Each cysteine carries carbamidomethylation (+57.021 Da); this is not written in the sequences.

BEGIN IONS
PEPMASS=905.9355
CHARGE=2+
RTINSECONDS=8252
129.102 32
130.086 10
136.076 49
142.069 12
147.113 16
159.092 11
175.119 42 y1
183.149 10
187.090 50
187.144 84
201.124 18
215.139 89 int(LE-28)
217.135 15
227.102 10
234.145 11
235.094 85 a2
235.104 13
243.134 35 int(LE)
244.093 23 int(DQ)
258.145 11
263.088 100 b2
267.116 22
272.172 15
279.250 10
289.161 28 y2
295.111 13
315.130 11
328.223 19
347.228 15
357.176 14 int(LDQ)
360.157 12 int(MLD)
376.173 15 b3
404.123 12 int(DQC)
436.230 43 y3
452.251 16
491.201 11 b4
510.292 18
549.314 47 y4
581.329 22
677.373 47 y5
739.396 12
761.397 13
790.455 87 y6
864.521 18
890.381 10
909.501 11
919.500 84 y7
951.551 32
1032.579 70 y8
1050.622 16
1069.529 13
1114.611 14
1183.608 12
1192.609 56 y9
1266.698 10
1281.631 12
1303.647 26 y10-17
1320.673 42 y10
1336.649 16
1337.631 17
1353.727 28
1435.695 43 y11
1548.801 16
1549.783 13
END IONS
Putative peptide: MMLDQCLELQLFNR
Posterior probability: 99%
Could also be: none found
Modified residues: only the fixed ones | Formula: C77H127N21O23S3 | Share of listed intensity explained: 57% | Cleavages seen: 12 of 13 | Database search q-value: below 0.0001 | Protein: Spectrin alpha chain, non-erythrocytic 1 (sptan1, A0A8C4ER16) | Taxon: Dicentrarchus labrax | Precursor neutral mass: 1809.856 Da

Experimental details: Sample: Dicentrarchus labrax. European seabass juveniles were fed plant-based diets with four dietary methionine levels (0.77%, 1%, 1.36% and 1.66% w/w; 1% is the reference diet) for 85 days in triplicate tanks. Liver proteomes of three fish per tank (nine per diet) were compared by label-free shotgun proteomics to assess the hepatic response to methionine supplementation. Peptides were produced with trypsin as the protease. The instrument in this experiment was Q Exactive.